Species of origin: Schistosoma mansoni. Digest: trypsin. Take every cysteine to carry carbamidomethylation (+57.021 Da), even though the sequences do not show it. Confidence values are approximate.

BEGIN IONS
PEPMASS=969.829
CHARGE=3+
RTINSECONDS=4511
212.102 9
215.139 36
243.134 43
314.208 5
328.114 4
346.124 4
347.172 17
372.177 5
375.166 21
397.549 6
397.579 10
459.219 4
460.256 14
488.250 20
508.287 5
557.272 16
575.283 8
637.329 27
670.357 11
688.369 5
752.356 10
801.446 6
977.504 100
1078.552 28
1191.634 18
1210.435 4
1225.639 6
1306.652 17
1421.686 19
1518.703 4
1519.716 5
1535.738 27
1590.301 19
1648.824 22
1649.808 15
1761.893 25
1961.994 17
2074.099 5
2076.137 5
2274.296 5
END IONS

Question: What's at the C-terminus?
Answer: The residue is arginine (R).

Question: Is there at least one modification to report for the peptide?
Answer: Negative.

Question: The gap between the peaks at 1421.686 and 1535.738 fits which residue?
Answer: Subtraction gives 114.052, which matches the residue mass of asparagine (N) (114.043).

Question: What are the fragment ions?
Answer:
y4 508.287
y5 +E 637.329
y6 +D 752.356
y8 +PK 977.504
y9 +T 1078.552
y10 +L 1191.634
y11 +D 1306.652
y12 +D 1421.686
y13 +N 1535.738
y14 +L 1648.824
y15 +L 1761.893
b2 +LE 243.134
b3 +E 372.177
y13-NH3 1518.703
a2 215.139
int PGG 212.102
int LSI 314.208
int EES-H2O 328.114
int EES 346.124
int PGGY 375.166
int PGGYL 488.250
int PGGYLS 575.283
y13-NH3 isotope 1519.716

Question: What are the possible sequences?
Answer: LEESPGGYLSILLNDDLTPKDEAYVR [confident]

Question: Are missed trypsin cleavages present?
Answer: Yes, 1: after K20.